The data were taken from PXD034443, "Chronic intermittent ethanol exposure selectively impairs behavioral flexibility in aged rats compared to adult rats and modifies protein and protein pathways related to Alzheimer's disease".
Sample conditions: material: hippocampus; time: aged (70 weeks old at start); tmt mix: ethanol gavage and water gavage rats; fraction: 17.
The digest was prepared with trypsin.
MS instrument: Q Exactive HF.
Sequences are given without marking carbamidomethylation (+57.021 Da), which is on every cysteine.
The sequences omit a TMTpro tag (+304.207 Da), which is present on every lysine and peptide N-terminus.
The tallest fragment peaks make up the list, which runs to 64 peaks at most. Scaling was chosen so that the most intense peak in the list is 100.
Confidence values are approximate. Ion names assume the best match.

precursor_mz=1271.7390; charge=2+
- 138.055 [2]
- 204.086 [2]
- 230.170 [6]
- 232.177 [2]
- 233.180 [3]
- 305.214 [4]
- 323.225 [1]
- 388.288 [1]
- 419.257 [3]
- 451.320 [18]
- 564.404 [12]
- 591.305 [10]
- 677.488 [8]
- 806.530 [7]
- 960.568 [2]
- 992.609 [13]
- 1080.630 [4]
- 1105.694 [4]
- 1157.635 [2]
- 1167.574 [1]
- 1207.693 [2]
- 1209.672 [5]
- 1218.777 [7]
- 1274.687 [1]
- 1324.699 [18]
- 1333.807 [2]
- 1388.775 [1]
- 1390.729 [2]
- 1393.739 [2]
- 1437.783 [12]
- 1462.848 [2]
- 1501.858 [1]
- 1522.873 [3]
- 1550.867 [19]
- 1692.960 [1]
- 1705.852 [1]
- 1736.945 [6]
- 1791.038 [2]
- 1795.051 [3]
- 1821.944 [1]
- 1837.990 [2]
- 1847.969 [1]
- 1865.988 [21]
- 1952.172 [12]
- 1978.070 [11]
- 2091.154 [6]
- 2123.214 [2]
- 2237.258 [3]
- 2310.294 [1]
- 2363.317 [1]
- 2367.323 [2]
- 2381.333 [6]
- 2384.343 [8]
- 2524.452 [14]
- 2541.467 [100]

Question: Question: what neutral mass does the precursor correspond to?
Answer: Evaluating 2 × (m/z − 1.00728) gives 2541.463 Da.

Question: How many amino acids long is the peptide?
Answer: 14 amino acid residues.

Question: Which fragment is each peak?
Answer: 451.320 = y1 +K, 564.404 = y2 +L, 677.488 = y3 +I, 806.530 = y4 +E, 992.609 = y5 +W, 1105.694 = y6 +I, 1218.777 = y7 +L, 1333.807 = y8 +D, 1462.848 = y9 +E, 1952.172 = y11 +GK, 419.257 = b1 +N, 591.305 = b3 +GD, 1080.630 = b5 +GK, 1209.672 = b6 +E, 1324.699 = b7 +D, 1437.783 = b8 +L, 1550.867 = b9 +I, 1736.945 = b10 +W, 1865.988 = b11 +E, 1847.969 = b11-H2O, 1522.873 = a9, 1837.990 = a11, 305.214 = whole tag

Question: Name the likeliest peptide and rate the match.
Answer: NGDGKEDLIWEILK (confidence 0.99)

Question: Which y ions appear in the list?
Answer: y1, y2, y3, y4, y5, y6, y7, y8, y9 and y11.

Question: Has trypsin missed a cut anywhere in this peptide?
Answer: Yes; the enzyme missed 1, after K5.

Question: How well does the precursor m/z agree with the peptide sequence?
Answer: Calculated m/z: 1271.7385; error: +0.4 ppm.

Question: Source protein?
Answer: Serotransferrin (Tf, P12346), residues 274 to 287; the same sequence is also encoded elsewhere (other genes: 1).